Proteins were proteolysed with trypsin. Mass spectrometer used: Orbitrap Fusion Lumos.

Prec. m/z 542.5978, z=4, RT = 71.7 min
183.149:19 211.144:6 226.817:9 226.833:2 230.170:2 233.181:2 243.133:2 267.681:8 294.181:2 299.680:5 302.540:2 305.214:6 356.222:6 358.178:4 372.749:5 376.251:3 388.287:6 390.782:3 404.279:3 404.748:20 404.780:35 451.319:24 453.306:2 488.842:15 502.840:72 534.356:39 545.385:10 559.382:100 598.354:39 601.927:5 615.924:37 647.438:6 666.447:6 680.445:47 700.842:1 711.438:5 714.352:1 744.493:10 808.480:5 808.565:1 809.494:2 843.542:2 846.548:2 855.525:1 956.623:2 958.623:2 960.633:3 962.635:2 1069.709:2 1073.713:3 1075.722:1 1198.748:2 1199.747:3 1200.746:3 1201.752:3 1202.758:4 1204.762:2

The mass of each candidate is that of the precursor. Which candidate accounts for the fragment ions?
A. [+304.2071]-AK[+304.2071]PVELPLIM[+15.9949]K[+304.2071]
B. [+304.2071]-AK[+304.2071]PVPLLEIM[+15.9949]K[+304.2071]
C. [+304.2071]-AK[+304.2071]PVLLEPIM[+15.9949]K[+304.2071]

[+304.2071]-AK[+304.2071]PVLLEPIM[+15.9949]K[+304.2071], labeled C. Matched fragment ions of the b and y series: 10 for A, 10 for B and 13 for C.

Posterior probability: 99%
Fragment assignments: 559.382 (b(5)²⁺); 502.840 (b(4)²⁺); 680.445 (b(7)²⁺); 534.356 (y(2)-CH4SO); 598.354 (y(2)); 615.924 (b(6)²⁺); 404.780 (b(2)²⁺); 451.319 (y(1)); 404.748 (y(4)²⁺); 183.149 (int. PI-CO); 744.493 (y(4)-CH4SO); 267.681 (y(2)-CH4SO²⁺); 211.144 (int. PI); 647.438 (y(3)-CH4SO); 356.222 (y(3)²⁺); 305.214 (whole tag); 711.438 (y(3)); 299.680 (y(2)²⁺); 372.749 (y(4)-CH4SO²⁺); 358.178 (int. PIM[+15.9949]); 376.251 (b(1)); 243.133 (int. LE); 453.306 (b(3)²⁺)